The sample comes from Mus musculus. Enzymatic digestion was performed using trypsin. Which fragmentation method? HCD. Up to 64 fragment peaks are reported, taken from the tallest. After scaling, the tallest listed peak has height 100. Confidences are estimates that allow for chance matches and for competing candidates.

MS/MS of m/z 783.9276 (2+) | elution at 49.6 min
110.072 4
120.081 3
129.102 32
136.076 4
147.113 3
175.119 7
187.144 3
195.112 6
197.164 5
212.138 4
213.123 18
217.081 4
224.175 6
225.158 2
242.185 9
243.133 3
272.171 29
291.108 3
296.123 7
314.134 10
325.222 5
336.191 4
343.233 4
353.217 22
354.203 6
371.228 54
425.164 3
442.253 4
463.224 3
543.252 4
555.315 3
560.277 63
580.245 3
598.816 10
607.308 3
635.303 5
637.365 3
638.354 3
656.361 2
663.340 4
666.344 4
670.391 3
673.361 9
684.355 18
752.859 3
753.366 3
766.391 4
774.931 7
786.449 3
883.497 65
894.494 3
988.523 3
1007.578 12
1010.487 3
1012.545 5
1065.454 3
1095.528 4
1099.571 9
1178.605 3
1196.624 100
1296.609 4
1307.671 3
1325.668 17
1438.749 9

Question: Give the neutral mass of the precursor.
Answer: 1565.841 Da, found by subtracting 1.00728 from the m/z and multiplying the difference by 2.

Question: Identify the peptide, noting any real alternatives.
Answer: KLEPSEPLLPGGSSR
Posterior probability: 99%

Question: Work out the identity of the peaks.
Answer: {"175.12": "y1", "463.22": "y5", "560.28": "y6", "673.36": "y7", "786.45": "y8", "883.50": "y9", "442.25": "y9 2+", "1012.55": "y10", "1099.57": "y11", "1196.62": "y12", "598.82": "y12 2+", "1325.67": "y13", "663.34": "y13 2+", "1438.75": "y14", "242.19": "b2", "371.23": "b3", "555.32": "b5", "684.36": "b6", "894.49": "b8", "1007.58": "b9", "543.25": "y6-NH3", "1178.61": "y12-H2O", "224.18": "b2-H2O", "225.16": "b2-NH3", "353.22": "b3-H2O", "354.20": "b3-NH3", "666.34": "b6-H2O", "343.23": "a3", "656.36": "a6", "217.08": "internal-SE", "243.13": "internal-LE", "296.12": "internal-EPS-H2O", "314.13": "internal-EPS"}

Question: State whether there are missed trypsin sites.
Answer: Uncut after K1; total 1.